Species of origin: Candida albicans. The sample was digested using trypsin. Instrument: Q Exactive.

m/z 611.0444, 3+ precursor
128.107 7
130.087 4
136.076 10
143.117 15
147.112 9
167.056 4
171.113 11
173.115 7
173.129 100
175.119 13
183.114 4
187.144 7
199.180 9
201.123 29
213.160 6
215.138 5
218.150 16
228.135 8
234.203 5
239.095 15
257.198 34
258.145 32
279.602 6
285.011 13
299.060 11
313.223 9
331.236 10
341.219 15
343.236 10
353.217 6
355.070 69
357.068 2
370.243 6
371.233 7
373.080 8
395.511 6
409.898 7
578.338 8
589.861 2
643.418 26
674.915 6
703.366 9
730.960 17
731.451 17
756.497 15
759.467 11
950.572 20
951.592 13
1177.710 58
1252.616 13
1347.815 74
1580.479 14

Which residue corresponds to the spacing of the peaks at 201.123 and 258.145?
gap=57.022; residue=glycine (G); residue mass=57.021

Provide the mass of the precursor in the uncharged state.
Result 1830.111 Da; calc: (m/z − 1.00728) × 3.

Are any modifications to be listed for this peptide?
No, there is none to report.

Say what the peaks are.
y1 147.11
y2 218.15
y3 331.24
y6 643.42
y7 756.50
y9 950.57
y12 1177.71
y14 1347.82
y15^2+ 730.96
b2 201.12
b3 258.15
b4 371.23
y1-NH3 130.09
y3-H2O 313.22
y7-NH3^2+ 370.24
b2-H2O 183.11
b4-H2O 353.22
a2 173.13
a4 343.24
internal-GI-CO 143.12
internal-GI 171.11
internal-GIG 228.14
internal-GIIG 341.22

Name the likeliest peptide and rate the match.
{"TVGIIGIGGLGHLALQLAK": 0.99}

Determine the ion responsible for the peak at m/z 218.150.
m/z 218.150 = y2; the last 2 residues (AK), charge 1+.

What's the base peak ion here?
At m/z 173.129: a2, corresponding to the first 2 residues (TV), charge 1+, minus CO.

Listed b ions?
b2, b3 and b4.